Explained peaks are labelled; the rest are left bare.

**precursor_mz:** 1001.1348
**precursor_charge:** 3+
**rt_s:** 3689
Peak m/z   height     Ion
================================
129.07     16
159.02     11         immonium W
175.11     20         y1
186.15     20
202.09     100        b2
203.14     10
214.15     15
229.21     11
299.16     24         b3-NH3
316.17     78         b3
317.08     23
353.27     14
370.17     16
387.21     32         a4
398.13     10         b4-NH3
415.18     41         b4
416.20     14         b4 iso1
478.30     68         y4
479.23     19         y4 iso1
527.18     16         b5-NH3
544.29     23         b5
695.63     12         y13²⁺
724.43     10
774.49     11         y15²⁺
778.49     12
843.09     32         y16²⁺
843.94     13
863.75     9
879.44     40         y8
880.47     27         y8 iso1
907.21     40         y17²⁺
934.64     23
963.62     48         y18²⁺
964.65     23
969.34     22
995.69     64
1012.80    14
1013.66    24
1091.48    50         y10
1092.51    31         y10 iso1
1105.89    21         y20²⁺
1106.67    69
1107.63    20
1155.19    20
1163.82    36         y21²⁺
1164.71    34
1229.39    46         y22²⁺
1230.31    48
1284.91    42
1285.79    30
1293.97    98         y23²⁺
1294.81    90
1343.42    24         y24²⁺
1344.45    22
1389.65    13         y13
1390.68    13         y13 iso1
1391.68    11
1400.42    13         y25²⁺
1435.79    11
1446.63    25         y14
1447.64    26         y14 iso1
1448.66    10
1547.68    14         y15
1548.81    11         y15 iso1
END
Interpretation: SNNVEMDWVLKHTGPNSPDTANDGFVR via the M+1 peak (prob. 85%) or something unlisted (prob. 15%)
PTMs: none | Formula: C128H194N38O44S | Theoretical neutral mass: 2999.3832 Da | Intensity explained: 59% | Species: Homo sapiens

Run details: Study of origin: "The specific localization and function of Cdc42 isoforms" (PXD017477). The sample material stems from Homo sapiens. Experimental condition: strain: HEK; material: cell lysate; extract: GFP-Trap immunoprecipitation, on-bead trypsin/LysC digest; time: 2 days after transfection. Proteins were cut into peptides with trypsin. Spectra were recorded on Orbitrap Fusion using HCD fragmentation. MS2 resolution: low (0.5 m/z tolerance).